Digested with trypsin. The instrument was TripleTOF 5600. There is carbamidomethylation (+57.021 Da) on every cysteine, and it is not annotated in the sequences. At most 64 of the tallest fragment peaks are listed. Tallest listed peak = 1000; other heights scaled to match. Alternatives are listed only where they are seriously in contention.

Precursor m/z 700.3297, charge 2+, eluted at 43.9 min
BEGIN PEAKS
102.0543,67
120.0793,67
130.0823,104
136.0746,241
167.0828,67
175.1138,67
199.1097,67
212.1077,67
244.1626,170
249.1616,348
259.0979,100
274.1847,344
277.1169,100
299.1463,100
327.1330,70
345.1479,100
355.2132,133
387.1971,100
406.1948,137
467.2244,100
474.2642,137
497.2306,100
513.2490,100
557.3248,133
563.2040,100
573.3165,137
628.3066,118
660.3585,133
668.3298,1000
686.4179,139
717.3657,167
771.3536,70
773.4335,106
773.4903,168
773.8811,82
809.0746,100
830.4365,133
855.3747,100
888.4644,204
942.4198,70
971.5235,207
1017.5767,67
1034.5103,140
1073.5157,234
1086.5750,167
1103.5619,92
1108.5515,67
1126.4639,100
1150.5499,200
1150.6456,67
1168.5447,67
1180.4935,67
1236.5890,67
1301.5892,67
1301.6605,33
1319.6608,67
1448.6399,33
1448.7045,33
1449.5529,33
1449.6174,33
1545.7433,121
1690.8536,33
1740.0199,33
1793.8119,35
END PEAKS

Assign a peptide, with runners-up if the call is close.
YYDQLCAIEPK
Match confidence: very high

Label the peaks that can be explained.
y2 +PK 244.1626 | y5 +AIE 557.3248 | y6 +C 717.3657 | y7 +L 830.4365 | y9 +DQ 1073.5157 | y10 +Y 1236.5890 | b2 +YY 327.1330 | immonium E 102.0543 | immonium Y 136.0746